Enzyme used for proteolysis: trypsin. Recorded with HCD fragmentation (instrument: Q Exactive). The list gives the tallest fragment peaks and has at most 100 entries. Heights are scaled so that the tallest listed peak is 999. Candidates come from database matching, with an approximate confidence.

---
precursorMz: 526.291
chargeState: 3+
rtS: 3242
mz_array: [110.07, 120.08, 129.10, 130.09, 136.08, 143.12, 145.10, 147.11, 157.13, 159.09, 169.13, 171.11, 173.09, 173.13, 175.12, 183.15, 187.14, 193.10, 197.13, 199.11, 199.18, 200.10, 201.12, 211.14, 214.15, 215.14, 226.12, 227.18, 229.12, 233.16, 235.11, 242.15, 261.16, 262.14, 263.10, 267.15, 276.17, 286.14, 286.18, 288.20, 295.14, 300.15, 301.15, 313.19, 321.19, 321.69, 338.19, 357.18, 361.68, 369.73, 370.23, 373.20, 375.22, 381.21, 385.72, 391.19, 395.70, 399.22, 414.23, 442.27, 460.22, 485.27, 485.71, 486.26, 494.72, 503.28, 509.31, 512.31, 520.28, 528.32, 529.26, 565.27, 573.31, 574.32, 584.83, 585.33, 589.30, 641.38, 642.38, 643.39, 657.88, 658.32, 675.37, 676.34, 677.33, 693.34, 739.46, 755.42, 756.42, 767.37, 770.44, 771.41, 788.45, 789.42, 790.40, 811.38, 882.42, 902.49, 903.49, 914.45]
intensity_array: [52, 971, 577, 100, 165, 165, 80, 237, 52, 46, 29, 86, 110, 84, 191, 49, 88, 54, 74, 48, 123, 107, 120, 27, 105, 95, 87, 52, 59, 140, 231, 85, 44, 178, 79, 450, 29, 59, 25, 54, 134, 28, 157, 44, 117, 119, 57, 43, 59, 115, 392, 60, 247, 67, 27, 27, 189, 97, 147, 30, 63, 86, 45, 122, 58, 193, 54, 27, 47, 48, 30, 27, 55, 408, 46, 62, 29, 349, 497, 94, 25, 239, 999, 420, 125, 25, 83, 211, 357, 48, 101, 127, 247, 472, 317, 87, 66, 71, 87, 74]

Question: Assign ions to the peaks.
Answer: 675.37 y6 | 120.08 immonium F | 129.10 y1-18 | 789.42 b7 | 574.32 y5 | 375.22 y3 | 788.45 y7 | 658.32 b6-18 | 147.11 y1 | 235.11 a2 | 503.28 y4 | 262.14 y2 | 301.15 internal TAQ | 414.23 internal KPTS | 771.41 b7-18 | 486.26 y4-17 | 770.44 y7-18 | 130.09 y1-17 | 399.22 internal PTSL | 485.27 y4-18 | 263.10 b2 | 902.49 b8 | 585.33 y11-18^2+ isotope | 286.14 internal PTS | 338.19 y6^2+ | 520.28 prec-18^3+ | 584.83 y11-18^2+ | 313.19 internal AQL | 357.18 internal QLD | 442.27 y8-18^2+ | 589.30 b5 | 391.19 b3 | 385.72 y7-18^2+ | 512.31 internal PTSLL | 657.88 y12^2+

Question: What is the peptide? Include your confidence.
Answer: DFKPTSLLTAQLDK, 99%

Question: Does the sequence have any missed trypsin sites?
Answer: No.